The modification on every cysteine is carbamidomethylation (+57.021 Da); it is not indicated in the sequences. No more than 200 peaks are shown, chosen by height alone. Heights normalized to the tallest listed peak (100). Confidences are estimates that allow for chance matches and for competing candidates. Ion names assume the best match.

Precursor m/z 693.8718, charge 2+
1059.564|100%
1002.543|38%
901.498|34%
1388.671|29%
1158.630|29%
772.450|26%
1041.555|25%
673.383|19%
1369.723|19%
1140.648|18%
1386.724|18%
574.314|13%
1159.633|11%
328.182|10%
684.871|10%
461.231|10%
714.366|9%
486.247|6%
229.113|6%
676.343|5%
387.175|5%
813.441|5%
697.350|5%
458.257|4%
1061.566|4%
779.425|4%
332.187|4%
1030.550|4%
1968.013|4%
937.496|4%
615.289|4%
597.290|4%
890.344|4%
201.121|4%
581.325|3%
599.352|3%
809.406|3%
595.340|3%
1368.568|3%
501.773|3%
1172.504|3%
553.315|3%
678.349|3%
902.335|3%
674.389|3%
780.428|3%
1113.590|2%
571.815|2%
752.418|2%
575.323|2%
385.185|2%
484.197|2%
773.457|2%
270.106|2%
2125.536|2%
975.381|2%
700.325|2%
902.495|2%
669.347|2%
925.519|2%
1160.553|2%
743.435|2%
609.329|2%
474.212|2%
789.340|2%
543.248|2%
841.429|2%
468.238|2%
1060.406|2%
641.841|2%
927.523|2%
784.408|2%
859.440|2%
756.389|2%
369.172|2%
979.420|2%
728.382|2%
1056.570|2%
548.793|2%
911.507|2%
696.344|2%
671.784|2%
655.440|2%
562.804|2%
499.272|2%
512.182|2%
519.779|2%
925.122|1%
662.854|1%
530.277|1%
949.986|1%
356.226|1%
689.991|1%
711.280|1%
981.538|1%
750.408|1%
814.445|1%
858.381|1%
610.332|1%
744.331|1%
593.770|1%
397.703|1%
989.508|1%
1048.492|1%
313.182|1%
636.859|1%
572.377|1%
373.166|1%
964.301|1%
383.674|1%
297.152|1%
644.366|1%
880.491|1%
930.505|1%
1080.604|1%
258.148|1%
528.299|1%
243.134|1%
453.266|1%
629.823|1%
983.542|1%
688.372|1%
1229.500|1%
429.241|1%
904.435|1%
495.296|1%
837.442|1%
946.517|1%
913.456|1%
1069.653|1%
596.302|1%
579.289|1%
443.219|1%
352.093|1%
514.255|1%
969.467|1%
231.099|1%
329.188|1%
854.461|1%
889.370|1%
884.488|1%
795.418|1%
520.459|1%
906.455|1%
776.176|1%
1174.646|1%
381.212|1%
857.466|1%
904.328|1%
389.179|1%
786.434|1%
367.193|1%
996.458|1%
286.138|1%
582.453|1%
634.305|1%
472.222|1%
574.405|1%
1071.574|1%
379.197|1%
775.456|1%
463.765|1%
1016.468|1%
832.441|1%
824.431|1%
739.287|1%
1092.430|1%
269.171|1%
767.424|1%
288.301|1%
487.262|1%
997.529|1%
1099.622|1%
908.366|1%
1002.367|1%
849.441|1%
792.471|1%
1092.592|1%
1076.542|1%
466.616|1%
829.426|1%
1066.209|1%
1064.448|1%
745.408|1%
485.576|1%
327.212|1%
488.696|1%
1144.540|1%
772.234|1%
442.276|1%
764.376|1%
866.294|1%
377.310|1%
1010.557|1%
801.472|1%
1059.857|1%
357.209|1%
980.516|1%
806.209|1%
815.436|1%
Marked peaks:
332.187,y3+
461.231,y4+
574.314,y5+
673.383,y6+
772.450,y7+
901.498,y8+
1002.543,y9+
501.773,y9++
1059.564,y10+
530.277,y10++
1158.630,y11+
229.113,b2+
328.182,b3+
486.247,b5+
615.289,b6+
714.366,b7+
813.441,b8+
443.219,y4-H2O+
1041.555,y10-H2O+
367.193,b4-H2O+
468.238,b5-H2O+
597.290,b6-H2O+
696.344,b7-H2O+
795.418,b8-H2O+
201.121,a2+
458.257,a5+
684.871,parent-H2O++
243.134,internal IE
329.188,b3+ iso1
674.389,y6+ iso1
773.457,y7+ iso1
814.445,b8+ iso1
902.495,y8+ iso1
1159.633,y11+ iso1
Top candidate: DLVGTEVVIEGQK
ID confidence: 0.99
Modified residues: none | Molecular formula: C60H103N15O22 | Calculated monoisotopic mass: 1385.7402 Da | Error: -8.0 ppm | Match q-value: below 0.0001 | Neutral mass: 1385.729 Da | Stretches of unproven order: D1-L2, G11-K13

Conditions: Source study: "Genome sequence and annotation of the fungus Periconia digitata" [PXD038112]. The sample was sourced from Periconia digitata. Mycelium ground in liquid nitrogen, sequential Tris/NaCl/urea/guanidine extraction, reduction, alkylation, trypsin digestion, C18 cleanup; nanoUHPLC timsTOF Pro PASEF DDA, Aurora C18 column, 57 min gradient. Experimental condition: strain: Y3 (CNCM I-4278); material: mycelium. Protease for the digest: trypsin. Which instrument? timsTOF Pro.